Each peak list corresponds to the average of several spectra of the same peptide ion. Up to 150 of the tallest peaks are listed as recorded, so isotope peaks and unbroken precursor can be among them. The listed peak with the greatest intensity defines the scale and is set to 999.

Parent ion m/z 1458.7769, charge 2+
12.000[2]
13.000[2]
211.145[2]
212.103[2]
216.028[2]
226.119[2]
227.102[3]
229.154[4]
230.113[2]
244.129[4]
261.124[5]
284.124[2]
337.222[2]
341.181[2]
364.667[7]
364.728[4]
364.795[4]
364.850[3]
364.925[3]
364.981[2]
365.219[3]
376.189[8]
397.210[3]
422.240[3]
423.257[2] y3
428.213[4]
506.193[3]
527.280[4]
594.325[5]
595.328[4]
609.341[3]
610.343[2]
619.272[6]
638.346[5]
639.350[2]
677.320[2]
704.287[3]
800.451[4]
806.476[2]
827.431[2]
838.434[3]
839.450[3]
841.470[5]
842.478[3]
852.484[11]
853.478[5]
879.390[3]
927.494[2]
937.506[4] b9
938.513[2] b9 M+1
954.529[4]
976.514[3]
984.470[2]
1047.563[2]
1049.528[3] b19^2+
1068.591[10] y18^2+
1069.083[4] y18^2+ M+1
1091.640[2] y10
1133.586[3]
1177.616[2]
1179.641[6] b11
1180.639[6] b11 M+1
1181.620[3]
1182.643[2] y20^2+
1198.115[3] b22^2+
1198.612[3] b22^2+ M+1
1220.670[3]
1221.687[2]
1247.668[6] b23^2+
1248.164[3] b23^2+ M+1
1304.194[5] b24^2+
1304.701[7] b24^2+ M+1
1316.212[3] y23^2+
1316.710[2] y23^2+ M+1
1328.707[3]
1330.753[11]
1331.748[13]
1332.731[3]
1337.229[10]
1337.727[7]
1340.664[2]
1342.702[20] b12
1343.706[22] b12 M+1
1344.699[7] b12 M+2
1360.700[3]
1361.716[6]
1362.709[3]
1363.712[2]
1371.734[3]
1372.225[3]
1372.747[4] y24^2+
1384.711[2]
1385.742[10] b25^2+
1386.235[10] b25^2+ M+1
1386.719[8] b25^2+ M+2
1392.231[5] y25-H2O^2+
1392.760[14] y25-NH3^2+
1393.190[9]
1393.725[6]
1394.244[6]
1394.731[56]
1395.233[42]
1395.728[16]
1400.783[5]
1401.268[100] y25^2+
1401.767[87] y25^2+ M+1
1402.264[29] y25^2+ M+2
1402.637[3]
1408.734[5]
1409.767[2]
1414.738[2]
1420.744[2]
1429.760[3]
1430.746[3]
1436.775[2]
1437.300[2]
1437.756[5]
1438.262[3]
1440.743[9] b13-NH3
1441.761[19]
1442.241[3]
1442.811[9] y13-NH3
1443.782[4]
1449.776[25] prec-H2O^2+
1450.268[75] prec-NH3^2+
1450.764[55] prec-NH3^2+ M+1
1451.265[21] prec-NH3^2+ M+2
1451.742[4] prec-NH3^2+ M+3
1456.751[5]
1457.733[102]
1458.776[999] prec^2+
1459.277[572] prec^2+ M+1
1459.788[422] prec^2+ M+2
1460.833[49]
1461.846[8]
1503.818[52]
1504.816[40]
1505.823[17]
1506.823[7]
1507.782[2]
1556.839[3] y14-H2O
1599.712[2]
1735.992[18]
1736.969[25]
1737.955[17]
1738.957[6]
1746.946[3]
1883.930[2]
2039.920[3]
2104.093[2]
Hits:
#1 DGIPAVVERLEYDPN(deam)RSANIALVLYK, 60%
#2 DGIPAVVERLEYDPNRSAN(deam)IALVLYK, 30%
The doubt is over which residue is modified.
Organism: Escherichia coli

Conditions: Derived from Escherichia coli. Fragmentation was done with HCD.